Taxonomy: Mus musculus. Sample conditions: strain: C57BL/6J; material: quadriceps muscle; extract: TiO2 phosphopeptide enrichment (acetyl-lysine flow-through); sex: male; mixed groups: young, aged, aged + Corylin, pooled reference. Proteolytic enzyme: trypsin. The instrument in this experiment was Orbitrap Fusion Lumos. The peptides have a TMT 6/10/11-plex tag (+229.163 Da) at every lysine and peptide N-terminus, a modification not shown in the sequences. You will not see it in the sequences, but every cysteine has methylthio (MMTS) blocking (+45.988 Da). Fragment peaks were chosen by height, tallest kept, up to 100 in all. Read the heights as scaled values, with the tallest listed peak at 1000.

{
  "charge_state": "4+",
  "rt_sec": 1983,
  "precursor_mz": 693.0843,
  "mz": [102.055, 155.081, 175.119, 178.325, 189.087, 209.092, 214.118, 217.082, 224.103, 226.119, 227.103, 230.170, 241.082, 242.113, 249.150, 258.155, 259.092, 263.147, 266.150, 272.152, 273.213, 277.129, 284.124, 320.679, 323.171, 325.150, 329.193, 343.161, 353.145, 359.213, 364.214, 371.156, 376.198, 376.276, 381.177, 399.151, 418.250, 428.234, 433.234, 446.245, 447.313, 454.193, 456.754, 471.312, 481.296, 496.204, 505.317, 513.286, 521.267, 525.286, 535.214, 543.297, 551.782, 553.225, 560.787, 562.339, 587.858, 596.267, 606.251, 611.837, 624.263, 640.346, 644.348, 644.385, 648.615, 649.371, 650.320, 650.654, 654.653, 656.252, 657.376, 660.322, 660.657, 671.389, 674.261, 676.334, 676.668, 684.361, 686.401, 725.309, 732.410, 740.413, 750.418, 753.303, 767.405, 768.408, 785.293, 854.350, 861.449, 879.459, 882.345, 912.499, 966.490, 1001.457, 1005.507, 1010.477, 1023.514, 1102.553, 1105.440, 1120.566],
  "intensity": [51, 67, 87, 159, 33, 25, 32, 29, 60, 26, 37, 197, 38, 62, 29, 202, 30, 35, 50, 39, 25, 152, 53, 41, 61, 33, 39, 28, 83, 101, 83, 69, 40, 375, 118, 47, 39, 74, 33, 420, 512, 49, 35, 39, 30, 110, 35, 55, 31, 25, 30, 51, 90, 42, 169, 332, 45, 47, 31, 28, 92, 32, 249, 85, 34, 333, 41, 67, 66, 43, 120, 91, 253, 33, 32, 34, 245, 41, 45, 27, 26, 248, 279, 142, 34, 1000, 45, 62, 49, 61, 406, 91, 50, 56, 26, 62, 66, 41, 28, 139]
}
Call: ESPPQPPADDGAEEPGSETSDAK
Probability: 0.99
Modified residues: only the fixed ones
Formula: C110[13C]8H183N27[15N]2O47
Monoisotopic mass: 2768.3030 Da
Precursor mass error: +1.8 ppm
Bond coverage: 14 of 22
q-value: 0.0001
Protein: Microtubule-associated protein tau (Mapt, P10637)
Taxon: Mus musculus
Precursor neutral mass: 2768.308 Da
Matched peaks:
102.06	imm. E
155.08	int PG
189.09	int TS
209.09	int EP-18
217.08	int SE
224.10	int PGS-18
226.12	int PQ
227.10	int EP
230.17	tag ion
241.08	int EE-18
242.11	int PGS
259.09	int EE
266.15	int PPA
284.12	int PAD
323.17	int PPQ
359.21	b1
371.16	int EPGS
376.28	y1
381.18	int PPAD
399.15	int PADD
418.25	a2
428.23	b2-18
446.25	b2
447.31	y2
496.20	int PPADD
525.29	b3-18
543.30	b3
551.78	y9-18^2+
553.23	int PPADDG
560.79	y9^2+
562.34	y3
640.35	b4
649.37	y4
732.41	y5-18
740.41	a5
750.42	y5
768.41	b5
861.45	y6-18
879.46	y6
966.49	y7
1001.46	y18^2+
1005.51	y8-18
1023.51	y8
1102.55	y9-18
1120.57	y9